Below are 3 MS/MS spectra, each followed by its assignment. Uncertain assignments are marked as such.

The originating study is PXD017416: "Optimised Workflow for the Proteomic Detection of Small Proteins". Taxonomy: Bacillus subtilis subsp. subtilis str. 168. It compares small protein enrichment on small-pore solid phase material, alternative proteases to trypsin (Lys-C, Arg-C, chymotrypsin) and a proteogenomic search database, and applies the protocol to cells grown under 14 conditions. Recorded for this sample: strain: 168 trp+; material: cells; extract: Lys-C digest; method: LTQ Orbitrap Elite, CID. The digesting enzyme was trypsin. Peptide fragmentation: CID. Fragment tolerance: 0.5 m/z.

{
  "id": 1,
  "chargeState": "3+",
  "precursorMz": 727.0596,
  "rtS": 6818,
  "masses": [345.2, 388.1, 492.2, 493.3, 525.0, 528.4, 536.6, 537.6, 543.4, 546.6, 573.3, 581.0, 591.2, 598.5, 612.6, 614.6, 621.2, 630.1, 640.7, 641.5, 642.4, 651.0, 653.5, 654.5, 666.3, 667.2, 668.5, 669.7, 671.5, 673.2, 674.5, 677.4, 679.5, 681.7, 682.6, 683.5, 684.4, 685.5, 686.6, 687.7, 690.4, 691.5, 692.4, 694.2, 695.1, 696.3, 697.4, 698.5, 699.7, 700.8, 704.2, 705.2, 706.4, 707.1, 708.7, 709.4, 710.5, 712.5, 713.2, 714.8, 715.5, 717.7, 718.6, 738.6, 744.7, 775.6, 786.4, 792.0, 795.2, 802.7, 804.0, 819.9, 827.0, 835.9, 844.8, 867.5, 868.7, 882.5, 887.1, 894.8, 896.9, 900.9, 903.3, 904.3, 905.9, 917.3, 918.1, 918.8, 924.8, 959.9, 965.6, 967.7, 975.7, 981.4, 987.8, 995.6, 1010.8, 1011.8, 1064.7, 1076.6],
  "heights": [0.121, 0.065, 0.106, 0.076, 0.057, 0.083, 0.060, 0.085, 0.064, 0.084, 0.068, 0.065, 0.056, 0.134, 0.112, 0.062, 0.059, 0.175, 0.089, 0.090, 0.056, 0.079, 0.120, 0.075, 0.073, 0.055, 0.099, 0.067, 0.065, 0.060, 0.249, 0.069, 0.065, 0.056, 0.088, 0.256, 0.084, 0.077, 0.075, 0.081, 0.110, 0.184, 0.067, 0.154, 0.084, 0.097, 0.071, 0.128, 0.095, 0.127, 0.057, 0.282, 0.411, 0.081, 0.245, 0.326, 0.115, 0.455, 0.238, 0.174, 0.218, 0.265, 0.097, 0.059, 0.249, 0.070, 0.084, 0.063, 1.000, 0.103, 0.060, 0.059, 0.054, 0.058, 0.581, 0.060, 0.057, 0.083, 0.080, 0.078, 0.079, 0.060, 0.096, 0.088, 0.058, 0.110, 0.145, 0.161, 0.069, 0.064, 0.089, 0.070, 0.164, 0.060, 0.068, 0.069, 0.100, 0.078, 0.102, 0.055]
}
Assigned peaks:
* 630.1 = y(11)++
* 694.2 = y(12)++ +Q
* 744.7 = y(13)++ +T
* 795.2 = y(14)++ +T
* 844.8 = y(15)++ +V
* 918.1 = y(16)++ +F
* 975.7 = y(17)++ +D
* 345.2 = b(3)+ +[Carbamyl]-DAD
* 492.2 = b(4)+ +F
* 591.2 = b(5)+ +V
* 804.0 = b(14)++
* 612.6 = y(16)+++ or b(10)++
Suggested sequence: [Carbamyl]-DADFVTTQFRVGLLQARAK (80%)
Observed mass: 2178.157 Da

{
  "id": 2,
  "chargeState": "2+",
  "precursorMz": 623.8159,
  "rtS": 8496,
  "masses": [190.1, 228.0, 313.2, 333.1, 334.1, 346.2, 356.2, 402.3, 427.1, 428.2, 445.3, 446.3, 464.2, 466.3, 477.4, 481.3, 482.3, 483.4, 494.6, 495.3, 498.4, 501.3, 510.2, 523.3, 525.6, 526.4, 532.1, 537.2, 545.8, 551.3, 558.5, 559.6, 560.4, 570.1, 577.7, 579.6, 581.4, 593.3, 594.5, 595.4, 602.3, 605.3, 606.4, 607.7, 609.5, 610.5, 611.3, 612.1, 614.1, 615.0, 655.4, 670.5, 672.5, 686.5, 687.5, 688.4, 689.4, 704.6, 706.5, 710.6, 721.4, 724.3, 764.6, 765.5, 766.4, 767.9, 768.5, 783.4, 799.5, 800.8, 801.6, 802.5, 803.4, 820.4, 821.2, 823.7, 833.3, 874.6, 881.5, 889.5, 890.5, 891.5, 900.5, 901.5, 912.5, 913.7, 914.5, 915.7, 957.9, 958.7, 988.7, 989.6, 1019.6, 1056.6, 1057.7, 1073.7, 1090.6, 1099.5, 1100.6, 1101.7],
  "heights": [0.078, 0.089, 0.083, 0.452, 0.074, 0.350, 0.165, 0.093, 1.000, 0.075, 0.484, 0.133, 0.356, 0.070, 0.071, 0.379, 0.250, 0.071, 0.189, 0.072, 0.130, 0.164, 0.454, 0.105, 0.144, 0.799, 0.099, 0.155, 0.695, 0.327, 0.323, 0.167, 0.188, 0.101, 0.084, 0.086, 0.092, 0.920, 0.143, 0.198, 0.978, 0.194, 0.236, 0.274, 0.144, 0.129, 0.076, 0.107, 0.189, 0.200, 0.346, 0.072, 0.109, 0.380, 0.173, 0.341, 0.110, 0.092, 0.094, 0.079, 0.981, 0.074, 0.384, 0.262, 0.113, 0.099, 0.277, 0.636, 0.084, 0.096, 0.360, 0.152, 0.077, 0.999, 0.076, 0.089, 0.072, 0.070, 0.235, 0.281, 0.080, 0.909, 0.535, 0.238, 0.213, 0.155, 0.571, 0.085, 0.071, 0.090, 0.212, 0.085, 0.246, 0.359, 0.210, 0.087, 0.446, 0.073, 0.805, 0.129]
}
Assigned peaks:
* 333.1 = y(2)+ +WK
* 464.2 = y(3)+ +M
* 593.3 = y(4)+ +E
* 721.4 = y(5)+ +Q
* 820.4 = y(6)+ +V
* 891.5 = y(7)+ +A
* 1019.6 = y(8)+ +Q
* 510.2 = y(8)++
* 1090.6 = y(9)+ +A
* 545.8 = y(9)++
* 356.2 = b(3)+ +[Carbamyl]-IAQ
* 427.1 = b(4)+ +A
* 526.4 = b(5)+ +V
* 783.4 = b(7)+ +QE
* 914.5 = b(8)+ +M
* 1100.6 = b(9)+ +W
* 498.4 = a(5)+
* 615.0 = prec-H2O++
* 428.2 = b(4)+ 13C
* 594.5 = y(4)+ 13C
* 821.2 = y(6)+ 13C
* 1101.7 = b(9)+ 13C
Suggested sequence: [Carbamyl]-IAQAVQEMWK (45%) or [Carbamyl]-LAQAVQEMWK (45%)
These differ only by I and L, which have the same mass.
Observed mass: 1245.617 Da

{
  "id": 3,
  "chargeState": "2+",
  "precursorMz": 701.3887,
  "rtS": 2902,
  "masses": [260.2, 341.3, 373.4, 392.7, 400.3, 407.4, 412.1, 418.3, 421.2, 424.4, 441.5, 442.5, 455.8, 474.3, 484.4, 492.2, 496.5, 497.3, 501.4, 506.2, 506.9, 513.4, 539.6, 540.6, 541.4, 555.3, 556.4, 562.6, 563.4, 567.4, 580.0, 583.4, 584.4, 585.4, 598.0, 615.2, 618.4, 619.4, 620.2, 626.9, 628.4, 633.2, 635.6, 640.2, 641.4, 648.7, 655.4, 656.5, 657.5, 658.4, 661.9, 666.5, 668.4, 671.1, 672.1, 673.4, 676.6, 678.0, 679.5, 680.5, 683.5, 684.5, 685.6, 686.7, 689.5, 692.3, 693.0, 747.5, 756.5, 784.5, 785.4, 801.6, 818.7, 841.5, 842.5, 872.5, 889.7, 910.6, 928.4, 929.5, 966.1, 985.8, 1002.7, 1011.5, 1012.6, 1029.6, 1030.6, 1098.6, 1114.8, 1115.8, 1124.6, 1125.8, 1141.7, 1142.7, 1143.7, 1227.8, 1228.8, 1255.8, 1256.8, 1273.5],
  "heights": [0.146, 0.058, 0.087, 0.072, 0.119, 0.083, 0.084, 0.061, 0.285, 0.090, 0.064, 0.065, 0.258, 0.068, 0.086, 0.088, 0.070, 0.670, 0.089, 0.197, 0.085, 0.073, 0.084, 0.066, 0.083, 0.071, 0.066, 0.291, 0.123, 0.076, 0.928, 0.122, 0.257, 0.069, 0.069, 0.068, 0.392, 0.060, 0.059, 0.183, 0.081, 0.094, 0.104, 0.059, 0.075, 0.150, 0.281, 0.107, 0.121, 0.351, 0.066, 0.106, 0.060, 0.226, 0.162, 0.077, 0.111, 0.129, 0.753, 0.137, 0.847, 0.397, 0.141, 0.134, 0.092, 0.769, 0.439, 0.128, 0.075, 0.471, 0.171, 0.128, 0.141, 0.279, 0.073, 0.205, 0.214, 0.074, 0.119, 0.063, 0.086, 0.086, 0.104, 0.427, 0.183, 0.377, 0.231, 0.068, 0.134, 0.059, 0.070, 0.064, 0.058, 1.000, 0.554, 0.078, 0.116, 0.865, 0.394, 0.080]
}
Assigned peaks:
* 260.2 = y(2)+ +IK
* 373.4 = y(3)+ +L
* 474.3 = y(4)+ +T
* 618.4 = y(6)+ +GS
* 747.5 = y(7)+ +E
* 818.7 = y(8)+ +A
* 889.7 = y(9)+ +A
* 1002.7 = y(10)+ +I
* 580.0 = y(11)++ +R
* 400.3 = b(3)+ +[Carbamidomethyl]-ADR
* 513.4 = b(4)+ +I
* 584.4 = b(5)+ +A
* 655.4 = b(6)+ +A
* 784.5 = b(7)+ +E
* 841.5 = b(8)+ +G
* 928.4 = b(9)+ +S
* 1029.6 = b(10)+ +T
* 1142.7 = b(11)+ +L
* 1255.8 = b(12)+ +I
* 801.6 = y(8)-NH3+
* 1141.7 = y(11)-NH3+
* 496.5 = b(4)-NH3+
* 567.4 = b(5)-NH3+
* 910.6 = b(9)-H2O+
* 1011.5 = b(10)-H2O+
* 1124.6 = b(11)-H2O+
* 756.5 = a(7)+
* 1227.8 = a(12)+
* 692.3 = prec-H2O++
* 585.4 = b(5)+ 13C
* 619.4 = y(6)+ 13C
* 656.5 = b(6)+ 13C
* 785.4 = b(7)+ 13C
* 842.5 = b(8)+ 13C
* 929.5 = b(9)+ 13C
* 1012.6 = b(10)-H2O+ 13C
* 1030.6 = b(10)+ 13C
* 1143.7 = b(11)+ 13C
* 1256.8 = b(12)+ 13C
Suggested sequence: [Carbamidomethyl]-ADRIAAEGSTLIK (80%)
Observed mass: 1400.763 Da